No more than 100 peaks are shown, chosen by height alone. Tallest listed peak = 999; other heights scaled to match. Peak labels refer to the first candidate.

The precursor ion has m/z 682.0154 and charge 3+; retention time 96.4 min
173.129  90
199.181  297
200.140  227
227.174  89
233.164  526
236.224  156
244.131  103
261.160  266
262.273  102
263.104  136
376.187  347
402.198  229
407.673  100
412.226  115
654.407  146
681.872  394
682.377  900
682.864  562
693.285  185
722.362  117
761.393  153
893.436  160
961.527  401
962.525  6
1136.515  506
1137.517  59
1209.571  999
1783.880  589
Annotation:
200.140 internal-AK
233.164 a2+
261.160 b2+
263.104 internal-DF
376.187 b3+
412.226 y3+
761.393 y13++
1209.571 y10+
1783.880 y15+
Interpretation: FLDFLAKPENAAEWHQK - fairly high, 90%
Mods: none; Theoretical neutral mass: 2043.0214 Da; Share of listed intensity explained: 42%

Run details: The biological material was derived from Salmonella enterica subsp. enterica serovar Typhimurium str. 14028S. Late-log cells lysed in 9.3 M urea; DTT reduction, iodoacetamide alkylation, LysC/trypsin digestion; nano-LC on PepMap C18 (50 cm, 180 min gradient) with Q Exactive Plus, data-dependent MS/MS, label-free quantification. The sample: strain: 14028s (NCTC 12023); genotype: wild type; material: whole cell lysate; treatment: growth temperature 20 °C; medium: LB medium. The enzyme used for digestion was trypsin.